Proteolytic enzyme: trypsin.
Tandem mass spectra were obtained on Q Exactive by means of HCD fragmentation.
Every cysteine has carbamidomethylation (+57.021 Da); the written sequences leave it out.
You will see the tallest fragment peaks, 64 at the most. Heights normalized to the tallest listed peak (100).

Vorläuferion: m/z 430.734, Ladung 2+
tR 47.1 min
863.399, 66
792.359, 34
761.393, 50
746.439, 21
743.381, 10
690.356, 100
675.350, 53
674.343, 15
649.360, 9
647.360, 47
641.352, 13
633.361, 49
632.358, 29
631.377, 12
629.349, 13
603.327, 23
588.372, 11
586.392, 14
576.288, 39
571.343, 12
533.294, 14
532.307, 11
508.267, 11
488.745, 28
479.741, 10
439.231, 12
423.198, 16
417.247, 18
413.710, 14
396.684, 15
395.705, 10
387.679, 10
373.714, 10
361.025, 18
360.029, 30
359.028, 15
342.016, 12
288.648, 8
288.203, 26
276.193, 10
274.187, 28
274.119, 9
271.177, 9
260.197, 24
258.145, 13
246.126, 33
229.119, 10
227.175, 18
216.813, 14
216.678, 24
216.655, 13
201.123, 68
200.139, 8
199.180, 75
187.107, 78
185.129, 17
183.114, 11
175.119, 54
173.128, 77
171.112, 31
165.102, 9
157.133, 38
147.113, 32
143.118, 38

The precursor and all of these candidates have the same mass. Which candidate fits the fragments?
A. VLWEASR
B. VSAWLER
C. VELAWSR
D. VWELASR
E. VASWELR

Option: E; peptide: VASWELR. Series b and y, matched ions: 2 for A, 6 for B, 4 for C, 2 for D and 8 for E.

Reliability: 99%
Assignments:
mz,ion
175.119,y1
288.203,y2
417.247,y3
603.327,y4
690.356,y5
761.393,y6
171.112,b2
258.145,b3
271.177,y2-NH3
743.381,y6-H2O
143.118,a2
Likely also present: LSIIATDHTYR [z=3] - b2 201.123, y3 439.231, y4 576.288, y6 792.359, y7 863.399